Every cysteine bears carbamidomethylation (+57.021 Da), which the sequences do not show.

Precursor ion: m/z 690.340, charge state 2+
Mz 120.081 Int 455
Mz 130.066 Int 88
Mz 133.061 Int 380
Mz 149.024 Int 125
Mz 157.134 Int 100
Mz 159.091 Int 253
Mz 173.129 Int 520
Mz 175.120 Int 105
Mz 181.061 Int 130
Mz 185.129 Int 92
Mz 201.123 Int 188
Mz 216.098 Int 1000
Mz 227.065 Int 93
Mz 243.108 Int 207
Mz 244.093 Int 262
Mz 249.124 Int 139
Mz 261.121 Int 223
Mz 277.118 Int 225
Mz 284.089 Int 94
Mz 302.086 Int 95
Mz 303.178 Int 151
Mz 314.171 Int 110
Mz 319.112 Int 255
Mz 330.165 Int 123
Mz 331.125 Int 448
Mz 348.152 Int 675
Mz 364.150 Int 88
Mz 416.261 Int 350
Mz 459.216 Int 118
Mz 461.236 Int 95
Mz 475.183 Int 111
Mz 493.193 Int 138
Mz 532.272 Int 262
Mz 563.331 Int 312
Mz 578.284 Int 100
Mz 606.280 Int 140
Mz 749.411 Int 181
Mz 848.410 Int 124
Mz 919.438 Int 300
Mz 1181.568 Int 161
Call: FESEILEAISQN
P(correct): 99%
Formula: C60H94N14O23
Cleavages seen: 9 of 11
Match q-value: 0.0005
Organism: Homo sapiens
Neutral mass: 1378.665 Da
Order not fixed by the main ion series: F1-E2, L6-E7
Peak identities: 133.061 (y1) | 261.121 (y2) | 348.152 (y3) | 461.236 (y4) | 532.272 (y5) | 277.118 (b2) | 364.150 (b3) | 493.193 (b4) | 606.280 (b5) | 848.410 (b7) | 919.438 (b8) | 243.108 (y2-H2O) | 244.093 (y2-NH3) | 331.125 (y3-NH3) | 475.183 (b4-H2O) | 249.124 (a2) | 578.284 (a5) | 157.134 (internal AI-CO) | 173.129 (internal IS-CO) | 185.129 (internal AI) | 201.123 (internal IS) | 216.098 (internal SQ) | 314.171 (internal LEA) | 330.165 (internal SEI) | 120.081 (immonium F)

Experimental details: Sampled organism(s): Homo sapiens. The sample: strain: HEK293T; material: cell lysate immunoprecipitate; genotype: overexpression of tagged ZMYND8, ubiquitin and SPOP. Protease: trypsin. What were the spectra measured on? LTQ Orbitrap Elite. Peaks come from MaxQuant's processed lists, in which most multiply charged fragments are given as 1+.